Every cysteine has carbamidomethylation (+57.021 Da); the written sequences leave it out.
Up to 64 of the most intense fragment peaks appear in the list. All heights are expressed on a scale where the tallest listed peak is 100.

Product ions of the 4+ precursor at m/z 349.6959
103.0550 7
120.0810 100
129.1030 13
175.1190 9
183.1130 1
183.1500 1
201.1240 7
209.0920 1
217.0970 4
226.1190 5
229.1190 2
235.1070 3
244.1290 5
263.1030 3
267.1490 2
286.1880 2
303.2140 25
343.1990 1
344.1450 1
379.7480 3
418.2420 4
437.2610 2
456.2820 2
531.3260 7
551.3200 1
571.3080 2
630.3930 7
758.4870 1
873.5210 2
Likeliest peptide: FFDLDKVIDKR - 0.99
Elemental formula: C65H102N16O18 | Precursor error: -0.9 ppm | Explained intensity: 85% | Bond coverage: 8 of 10 | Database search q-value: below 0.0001 | Source protein: Thiosulfate sulfurtransferase (NCU06017, Q7S3W5) | Location: 87-97 | Order not shown by the fragments: D3-L4
Identified fragments: 120.0810 [imm. F], 175.1190 [y1], 201.1240 [internal-DL-CO], 229.1190 [internal-DL], 235.1070 [internal-FD-CO], 244.1290 [internal-DK], 263.1030 [internal-FD], 267.1490 [a2], 286.1880 [y2-NH3], 303.2140 [y2], 343.1990 [internal-DKV], 344.1450 [internal-DLD], 379.7480 [y6 2+], 418.2420 [y3], 437.2610 [y7 2+], 456.2820 [internal-LDKV], 531.3260 [y4], 551.3200 [y9 2+], 630.3930 [y5], 758.4870 [y6], 873.5210 [y7]

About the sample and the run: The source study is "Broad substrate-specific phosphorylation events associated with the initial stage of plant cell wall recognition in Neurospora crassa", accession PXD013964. Organism(s): Neurospora crassa. Recorded for this sample: strain: FGSC 2489; genotype: wild type; medium: Vogel's salts, pre-grown on 2% sucrose; treatment: D-galacturonic acid + L-rhamnose; dose: 1 mM each; time: 2 minute. Proteins were proteolysed with trypsin. Mass spectrometer: Q Exactive.